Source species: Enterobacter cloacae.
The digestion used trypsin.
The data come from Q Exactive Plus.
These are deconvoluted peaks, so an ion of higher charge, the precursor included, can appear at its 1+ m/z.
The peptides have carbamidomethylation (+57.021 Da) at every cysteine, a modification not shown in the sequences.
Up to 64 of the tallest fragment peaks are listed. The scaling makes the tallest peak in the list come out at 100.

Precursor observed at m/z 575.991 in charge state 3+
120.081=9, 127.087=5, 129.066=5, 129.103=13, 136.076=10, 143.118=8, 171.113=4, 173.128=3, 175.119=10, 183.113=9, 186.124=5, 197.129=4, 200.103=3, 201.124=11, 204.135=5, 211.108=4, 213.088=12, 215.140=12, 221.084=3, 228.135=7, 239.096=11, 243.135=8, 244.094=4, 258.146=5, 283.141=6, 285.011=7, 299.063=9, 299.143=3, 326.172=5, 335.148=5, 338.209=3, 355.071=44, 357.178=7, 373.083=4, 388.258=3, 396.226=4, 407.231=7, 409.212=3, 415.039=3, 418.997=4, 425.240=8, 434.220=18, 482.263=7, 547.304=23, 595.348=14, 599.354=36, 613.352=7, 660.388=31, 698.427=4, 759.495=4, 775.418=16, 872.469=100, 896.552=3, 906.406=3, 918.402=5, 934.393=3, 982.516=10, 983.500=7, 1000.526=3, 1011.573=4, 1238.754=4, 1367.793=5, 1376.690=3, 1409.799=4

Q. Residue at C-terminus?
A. Residue: arginine (R).

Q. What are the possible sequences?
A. ELLSIGIQPDILVCR
Estimated confidence: 0.98
Other candidates: n/a

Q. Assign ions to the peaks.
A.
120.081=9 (?), 127.087=5 (?), 129.066=5 (?), 129.103=13 (?), 136.076=10 (?), 143.118=8 (internal-IG-CO), 171.113=4 (internal-IG), 173.128=3 (internal-LS-CO), 175.119=10 (y1), 183.113=9 (internal-LS-H2O), 186.124=5 (?), 197.129=4 (?), 200.103=3 (?), 201.124=11 (internal-LS), 204.135=5 (?), 211.108=4 (?), 213.088=12 (internal-PD), 215.140=12 (a2), 221.084=3 (?), 228.135=7 (?), 239.096=11 (?), 243.135=8 (b2), 244.094=4 (?), 258.146=5 (internal-SIG), 283.141=6 (?), 285.011=7 (?), 299.063=9 (?), 299.143=3 (?), 326.172=5 (internal-PDI), 335.148=5 (y2), 338.209=3 (b3-H2O), 355.071=44 (?), 357.178=7 (?), 373.083=4 (?), 388.258=3 (?), 396.226=4 (internal-GIQP), 407.231=7 (?), 409.212=3 (?), 415.039=3 (?), 418.997=4 (?), 425.240=8 (b4-H2O), 434.220=18 (y3), 482.263=7 (?), 547.304=23 (y4), 595.348=14 (b6-H2O), 599.354=36 (?), 613.352=7 (b6), 660.388=31 (y5), 698.427=4 (?), 759.495=4 (?), 775.418=16 (y6), 872.469=100 (y7), 896.552=3 (?), 906.406=3 (?), 918.402=5 (?), 934.393=3 (?), 982.516=10 (y8-H2O), 983.500=7 (y8-NH3), 1000.526=3 (y8), 1011.573=4 (?), 1238.754=4 (?), 1367.793=5 (?), 1376.690=3 (?), 1409.799=4 (?)

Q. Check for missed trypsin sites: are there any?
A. Missed sites: 0.

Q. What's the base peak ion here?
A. m/z 872.469: y7, the last 7 residues (PDILVCR), charge 1+.

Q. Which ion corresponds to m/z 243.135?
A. The ion b2 gives the peak at m/z 243.135; it corresponds to the first 2 residues (EL), charge 1+.

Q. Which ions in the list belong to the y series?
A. y1, y2, y3, y4, y5, y6, y7 and y8.